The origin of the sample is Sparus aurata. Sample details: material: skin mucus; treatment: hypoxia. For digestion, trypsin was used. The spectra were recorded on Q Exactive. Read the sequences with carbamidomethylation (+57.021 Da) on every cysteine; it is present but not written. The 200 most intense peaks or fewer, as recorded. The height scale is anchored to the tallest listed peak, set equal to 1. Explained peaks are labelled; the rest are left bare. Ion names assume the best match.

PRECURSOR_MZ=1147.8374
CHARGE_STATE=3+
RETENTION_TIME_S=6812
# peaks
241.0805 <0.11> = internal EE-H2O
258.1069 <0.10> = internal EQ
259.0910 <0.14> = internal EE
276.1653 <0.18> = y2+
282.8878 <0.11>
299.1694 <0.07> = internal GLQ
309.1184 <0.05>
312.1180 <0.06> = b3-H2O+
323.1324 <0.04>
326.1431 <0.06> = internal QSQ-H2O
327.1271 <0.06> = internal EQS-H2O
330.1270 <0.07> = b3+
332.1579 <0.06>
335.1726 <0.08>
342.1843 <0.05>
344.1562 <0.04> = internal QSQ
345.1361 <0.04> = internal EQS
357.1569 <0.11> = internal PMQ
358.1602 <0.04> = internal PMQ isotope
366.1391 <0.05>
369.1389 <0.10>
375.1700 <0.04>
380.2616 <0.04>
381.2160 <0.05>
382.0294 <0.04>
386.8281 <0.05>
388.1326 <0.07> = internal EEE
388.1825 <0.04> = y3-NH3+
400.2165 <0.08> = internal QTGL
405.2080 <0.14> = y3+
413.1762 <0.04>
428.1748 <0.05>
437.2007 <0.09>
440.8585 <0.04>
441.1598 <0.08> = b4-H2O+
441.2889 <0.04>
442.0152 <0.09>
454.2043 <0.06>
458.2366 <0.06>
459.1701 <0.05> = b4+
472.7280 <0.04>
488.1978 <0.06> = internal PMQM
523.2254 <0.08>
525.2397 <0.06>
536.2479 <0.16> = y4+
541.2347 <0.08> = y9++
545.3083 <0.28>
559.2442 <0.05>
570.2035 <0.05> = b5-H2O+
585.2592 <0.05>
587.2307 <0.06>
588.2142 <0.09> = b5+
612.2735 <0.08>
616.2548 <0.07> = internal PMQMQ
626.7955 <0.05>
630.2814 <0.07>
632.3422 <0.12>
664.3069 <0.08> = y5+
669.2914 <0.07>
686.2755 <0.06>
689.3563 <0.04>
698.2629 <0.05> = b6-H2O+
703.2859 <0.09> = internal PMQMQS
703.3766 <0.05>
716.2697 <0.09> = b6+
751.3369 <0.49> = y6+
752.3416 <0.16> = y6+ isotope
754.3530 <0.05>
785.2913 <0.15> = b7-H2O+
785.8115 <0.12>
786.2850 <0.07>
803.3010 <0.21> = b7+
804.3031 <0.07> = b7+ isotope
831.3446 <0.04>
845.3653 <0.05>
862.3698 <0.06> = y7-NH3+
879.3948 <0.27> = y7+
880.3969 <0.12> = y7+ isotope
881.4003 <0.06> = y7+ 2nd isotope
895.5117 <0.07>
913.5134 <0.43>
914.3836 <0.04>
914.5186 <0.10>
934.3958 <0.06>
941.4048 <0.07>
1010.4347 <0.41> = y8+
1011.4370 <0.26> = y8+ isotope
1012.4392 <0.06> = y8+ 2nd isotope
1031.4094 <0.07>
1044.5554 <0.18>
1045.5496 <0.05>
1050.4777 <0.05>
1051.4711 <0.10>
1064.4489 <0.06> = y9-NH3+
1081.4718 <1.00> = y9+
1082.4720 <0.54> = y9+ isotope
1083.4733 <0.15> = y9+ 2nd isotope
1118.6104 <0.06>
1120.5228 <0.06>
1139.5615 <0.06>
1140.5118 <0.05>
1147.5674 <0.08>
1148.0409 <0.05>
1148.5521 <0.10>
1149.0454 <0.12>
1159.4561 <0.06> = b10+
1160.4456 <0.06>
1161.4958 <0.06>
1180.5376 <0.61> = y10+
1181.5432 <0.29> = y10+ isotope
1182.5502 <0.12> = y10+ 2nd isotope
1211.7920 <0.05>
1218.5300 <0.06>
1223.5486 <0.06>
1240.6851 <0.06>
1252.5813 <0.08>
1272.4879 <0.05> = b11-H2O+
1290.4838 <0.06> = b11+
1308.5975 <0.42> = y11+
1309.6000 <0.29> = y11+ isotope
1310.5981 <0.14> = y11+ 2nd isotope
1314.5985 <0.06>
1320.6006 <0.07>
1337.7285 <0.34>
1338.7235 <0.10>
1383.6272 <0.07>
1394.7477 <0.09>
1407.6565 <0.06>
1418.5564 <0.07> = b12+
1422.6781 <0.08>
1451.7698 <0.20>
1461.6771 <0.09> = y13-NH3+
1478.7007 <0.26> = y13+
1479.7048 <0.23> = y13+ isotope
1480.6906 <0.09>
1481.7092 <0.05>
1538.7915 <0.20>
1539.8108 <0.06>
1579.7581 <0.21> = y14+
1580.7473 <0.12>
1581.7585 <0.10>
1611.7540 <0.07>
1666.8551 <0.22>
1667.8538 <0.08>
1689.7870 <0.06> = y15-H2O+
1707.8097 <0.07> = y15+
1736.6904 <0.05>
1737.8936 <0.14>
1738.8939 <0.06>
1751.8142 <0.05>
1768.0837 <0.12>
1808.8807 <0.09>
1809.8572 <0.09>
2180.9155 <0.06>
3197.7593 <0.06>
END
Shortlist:
1) EAEEEQSPMQMQSQTQTGLQVAMQSQMETR	95%
Theoretical neutral mass: 3440.4953 Da; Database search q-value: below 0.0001; Protein: Serpin B6 (LOC115569722, A0A671Z2S3); Taxon: Sparus aurata